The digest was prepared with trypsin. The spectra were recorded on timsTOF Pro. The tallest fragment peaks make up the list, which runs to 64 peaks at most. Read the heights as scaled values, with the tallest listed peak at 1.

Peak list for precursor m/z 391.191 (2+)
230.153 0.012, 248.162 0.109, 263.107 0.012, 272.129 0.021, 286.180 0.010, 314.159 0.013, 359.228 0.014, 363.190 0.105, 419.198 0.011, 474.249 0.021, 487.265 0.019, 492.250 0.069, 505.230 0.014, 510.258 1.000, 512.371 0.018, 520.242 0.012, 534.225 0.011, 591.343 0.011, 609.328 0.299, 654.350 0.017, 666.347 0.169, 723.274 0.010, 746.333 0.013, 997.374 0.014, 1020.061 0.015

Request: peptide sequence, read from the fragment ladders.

For precursor m/z 391.191 and charge 2+: neutral mass 780.367 Da.

y-ion series, C-terminus onward, starting at 19.018 (water plus a proton):
y2 248.162: +229.144 = a gap, perhaps K + T
y3 363.190: +115.028 = D
y4 510.258: +147.068 = F
y5 609.328: +99.070 = V
y6 666.347: +57.019 = G
How far from the last y ion to MH+? 115.03 = D

In the b series, reading runs from the N-terminus and begins at a proton (1.007):
b ion 272.129: +271.122 = a gap, perhaps D + R
b ion 419.198: +147.069 = F
b ion 534.225: +115.027 = D
What remains between the final b ion and the whole peptide (MH+, less water)? 229.14 = a gap, perhaps K + T

The steps fix DGVFD<gap 229.144>, where a mass stands for residues that they leave open.

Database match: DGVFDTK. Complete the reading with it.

TK weighs 229.143, for the gap of 229.144.
Calculated mass 780.365 Da; observed 780.367 Da.

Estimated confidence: 99%
Peaks accounted for: y2 +TK 248.16; y3 +D 363.19; y4 +F 510.26; y5 +V 609.33; y6 +G 666.35; b3 +DGV 272.13; b4 +F 419.20; b5 +D 534.23; y2-H2O 230.15; y4-H2O 492.25